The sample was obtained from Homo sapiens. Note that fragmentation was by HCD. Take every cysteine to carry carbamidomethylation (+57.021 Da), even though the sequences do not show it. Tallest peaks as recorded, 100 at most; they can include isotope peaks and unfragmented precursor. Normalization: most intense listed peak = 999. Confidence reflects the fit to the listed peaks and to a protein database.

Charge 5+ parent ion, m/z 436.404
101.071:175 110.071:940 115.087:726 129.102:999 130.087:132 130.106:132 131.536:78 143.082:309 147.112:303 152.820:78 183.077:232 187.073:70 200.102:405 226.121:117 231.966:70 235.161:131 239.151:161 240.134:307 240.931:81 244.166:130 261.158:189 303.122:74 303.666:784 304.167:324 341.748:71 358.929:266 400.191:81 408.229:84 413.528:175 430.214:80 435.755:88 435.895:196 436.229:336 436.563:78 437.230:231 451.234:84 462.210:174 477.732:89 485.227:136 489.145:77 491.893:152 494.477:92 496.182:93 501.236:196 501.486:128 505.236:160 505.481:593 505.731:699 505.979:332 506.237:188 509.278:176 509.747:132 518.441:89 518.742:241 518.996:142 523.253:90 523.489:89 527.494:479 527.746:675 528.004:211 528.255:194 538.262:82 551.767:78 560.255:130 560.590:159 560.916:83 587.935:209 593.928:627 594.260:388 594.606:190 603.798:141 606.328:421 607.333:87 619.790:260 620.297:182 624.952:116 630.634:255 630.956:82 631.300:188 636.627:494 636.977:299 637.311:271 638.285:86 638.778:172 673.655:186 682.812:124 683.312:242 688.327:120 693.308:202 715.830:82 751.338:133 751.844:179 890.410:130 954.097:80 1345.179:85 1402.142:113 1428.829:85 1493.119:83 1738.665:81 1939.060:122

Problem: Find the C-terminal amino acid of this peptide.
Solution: Residue: lysine (K).

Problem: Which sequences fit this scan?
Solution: AAQKTDTSHHDQDHPTFNK
Match probability: 99%
Not ruled out: none

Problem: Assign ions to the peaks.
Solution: immonium Q = 101.071, immonium H = 110.071, a2 = 115.087, y1-H2O = 129.102, y1-NH3 = 130.087, y1-H2O isotope = 130.106, b2 = 143.082, y1 = 147.112, y2 = 261.158, y5 2+ = 303.666, y5 2+ isotope = 304.167, y3 = 408.229, y10 3+ = 413.528, b9-NH3 2+ = 462.210, y8-NH3 2+ = 485.227, int. HDQD = 496.182, y4 = 509.278, y14 3+ = 560.255, y14 3+ isotope = 560.590, y15 3+ = 593.928, y15 3+ isotope = 594.260, y5 = 606.328, y5 isotope = 607.333, y10 2+ = 619.790, y10 2+ isotope = 620.297, y16 3+ = 636.627, y11 2+ = 688.327, y15 2+ = 890.410

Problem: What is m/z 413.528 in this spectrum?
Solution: Identity of m/z 413.528: y10 3+ - the last 10 residues (HDQDHPTFNK), charge 3+.